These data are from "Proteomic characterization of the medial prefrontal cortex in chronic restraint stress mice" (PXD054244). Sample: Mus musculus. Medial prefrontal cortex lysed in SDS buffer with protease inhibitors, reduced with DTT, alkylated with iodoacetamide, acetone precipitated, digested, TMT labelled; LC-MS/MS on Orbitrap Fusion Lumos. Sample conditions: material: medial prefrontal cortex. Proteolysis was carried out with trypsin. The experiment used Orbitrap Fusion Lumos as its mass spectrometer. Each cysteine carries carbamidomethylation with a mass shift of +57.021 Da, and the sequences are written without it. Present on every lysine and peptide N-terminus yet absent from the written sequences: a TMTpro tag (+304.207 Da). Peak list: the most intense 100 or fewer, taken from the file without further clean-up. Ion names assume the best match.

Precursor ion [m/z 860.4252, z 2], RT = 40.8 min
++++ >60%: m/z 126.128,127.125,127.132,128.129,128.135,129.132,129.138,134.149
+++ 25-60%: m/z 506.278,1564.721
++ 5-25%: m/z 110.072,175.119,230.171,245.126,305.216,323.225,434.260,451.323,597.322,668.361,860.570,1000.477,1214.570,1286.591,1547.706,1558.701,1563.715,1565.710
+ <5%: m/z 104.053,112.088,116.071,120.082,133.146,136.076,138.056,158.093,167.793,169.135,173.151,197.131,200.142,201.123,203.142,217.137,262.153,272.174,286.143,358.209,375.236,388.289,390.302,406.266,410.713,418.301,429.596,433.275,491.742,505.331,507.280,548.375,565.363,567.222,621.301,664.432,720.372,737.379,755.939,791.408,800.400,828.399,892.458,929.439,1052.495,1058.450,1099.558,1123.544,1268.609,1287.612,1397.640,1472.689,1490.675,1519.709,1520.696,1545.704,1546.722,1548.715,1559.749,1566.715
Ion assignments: y1 +R at 175.12 | y2 +S at 262.15 | y3 +I at 375.24 | y4 +M at 506.28 | y5 +D at 621.30 | y6 +V at 720.37 | y7 +A at 791.41 | y8 +T at 892.46 | y9 +C at 1052.50 | y11 +YA at 1286.59 | b1 +E at 434.26 | b2 +Y at 597.32 | b3 +A at 668.36 | b4 +C at 828.40 | b5 +T at 929.44 | b6 +A at 1000.48 | b7 +V at 1099.56 | b8 +D at 1214.57 | y1-NH3 at 158.09 | y2-NH3 at 245.13 | y3-NH3 at 358.21 | a1 at 406.27 | a4 at 800.40 | internal IS at 201.12 | immonium M at 104.05 | immonium R-NH3 at 112.09 | immonium Y at 136.08 | tag ion at 305.22 | reporter ion at 126.13 | reporter ion at 127.13 | reporter ion at 127.13 | reporter ion at 128.13 | reporter ion at 128.14 | reporter ion at 129.13 | reporter ion at 129.14 | reporter ion at 133.15 | reporter ion at 134.15 | y4 13C at 507.28
Leading candidate: EYACTAVDMISR (prob. 99%)
PTMs: only the fixed ones
Chemical formula: C66[13C]7H119N17[15N]2O24S2
Theoretical neutral mass: 1718.8292 Da
Cleavages seen: 11 of 11
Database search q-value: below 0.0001
Protein: Glycerol-3-phosphate dehydrogenase, mitochondrial (Gpd2, Q64521)
Location: 543-554
Protein's organism: Mus musculus
Measured neutral mass: 1718.836 Da
Order not fixed by the main ion series: none